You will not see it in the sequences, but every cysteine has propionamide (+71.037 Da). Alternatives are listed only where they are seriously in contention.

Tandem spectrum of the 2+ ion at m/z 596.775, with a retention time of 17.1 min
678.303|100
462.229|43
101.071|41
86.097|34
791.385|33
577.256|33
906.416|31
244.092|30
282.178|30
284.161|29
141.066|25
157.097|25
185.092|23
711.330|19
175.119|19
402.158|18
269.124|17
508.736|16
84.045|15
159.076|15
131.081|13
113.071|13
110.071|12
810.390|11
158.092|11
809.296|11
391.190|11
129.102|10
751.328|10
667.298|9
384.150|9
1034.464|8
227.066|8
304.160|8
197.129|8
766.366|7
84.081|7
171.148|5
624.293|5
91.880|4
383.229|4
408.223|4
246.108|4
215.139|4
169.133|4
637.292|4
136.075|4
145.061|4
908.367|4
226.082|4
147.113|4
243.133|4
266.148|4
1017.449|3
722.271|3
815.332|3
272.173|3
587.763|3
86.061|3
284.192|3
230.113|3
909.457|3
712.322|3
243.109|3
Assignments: 175.12 is y1, 304.16 is y2, 391.19 is y3, 462.23 is y4, 577.26 is y5, 678.30 is y6, 791.39 is y7, 906.42 is y8, 1034.46 is y9, 159.08 is b2, 402.16 is b4, 158.09 is y1-17, 1017.45 is y9-17, 508.74 is y9-18^2, 141.07 is b2-18, 269.12 is b3-18, 384.15 is b4-18, 131.08 is a2, 587.76 is precursor-18^2, 197.13 is internal IT-18, 215.14 is internal IT, 230.11 is internal TQ, 244.09 is internal QD, 84.05 is immonium E-18, 86.10 is immonium L/I, 101.07 is immonium Q
Rank 1: GTQDITDASER - 99%
Modified residues: none; Share of listed intensity explained: 64%; Cleavages seen: 9 of 10; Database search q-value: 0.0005; Cleavage: one end was not made by the enzyme

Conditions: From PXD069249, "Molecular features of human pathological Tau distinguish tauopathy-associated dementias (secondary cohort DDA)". This sample is of Homo sapiens origin. Recorded for this sample: material: brain tissue, Brodmann area 39; extract: sarkosyl-insoluble fraction; clinical group: progressive supranuclear palsy. Protease used: trypsin. Setup: Q Exactive HF, HCD.